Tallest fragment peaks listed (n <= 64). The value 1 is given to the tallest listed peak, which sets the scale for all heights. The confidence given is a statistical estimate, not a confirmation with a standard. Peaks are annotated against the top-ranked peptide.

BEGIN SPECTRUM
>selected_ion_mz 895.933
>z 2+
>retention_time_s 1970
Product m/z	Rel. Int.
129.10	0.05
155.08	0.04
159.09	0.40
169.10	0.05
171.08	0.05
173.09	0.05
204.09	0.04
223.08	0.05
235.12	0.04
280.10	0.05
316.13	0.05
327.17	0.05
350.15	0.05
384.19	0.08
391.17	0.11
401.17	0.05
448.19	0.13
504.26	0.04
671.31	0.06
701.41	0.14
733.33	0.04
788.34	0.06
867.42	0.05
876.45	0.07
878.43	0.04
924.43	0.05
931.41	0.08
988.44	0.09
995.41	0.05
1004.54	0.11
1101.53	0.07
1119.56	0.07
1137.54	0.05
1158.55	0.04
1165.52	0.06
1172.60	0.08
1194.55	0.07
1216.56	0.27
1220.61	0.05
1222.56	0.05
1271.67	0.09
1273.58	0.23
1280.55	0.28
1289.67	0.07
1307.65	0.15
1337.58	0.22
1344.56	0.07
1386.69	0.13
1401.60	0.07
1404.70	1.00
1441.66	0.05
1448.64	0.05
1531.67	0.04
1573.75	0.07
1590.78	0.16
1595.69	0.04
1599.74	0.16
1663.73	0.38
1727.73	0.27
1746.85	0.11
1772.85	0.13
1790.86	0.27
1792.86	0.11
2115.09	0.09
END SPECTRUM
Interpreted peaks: 159.09: imm(W), 173.09: a2, 401.17: int(PSTD), 876.45: y7, 1004.54: y8, 1119.56: y9, 1220.61: y10, 1307.65: y11, 1386.69: y12-18, 1404.70: y12, 1573.75: y13-17, 1590.78: y13, 1790.86: precursor
Top hit: EAWPSTDKTKREEVD [very high, 99%]
PTMs: none
Elemental formula: C76H119N21O29
Calculated mass: 1789.8483 Da
Explained intensity: 35%
Bond coverage: 7 of 14
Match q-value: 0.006
Organism: Homo sapiens
Neutral mass: 1789.851 Da

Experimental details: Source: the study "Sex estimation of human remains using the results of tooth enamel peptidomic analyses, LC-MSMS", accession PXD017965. organism=Homo sapiens. Experimental condition: material: tooth enamel (archaeological remains). Digestion: none; peptides measured without protease treatment. Measured on Q Exactive.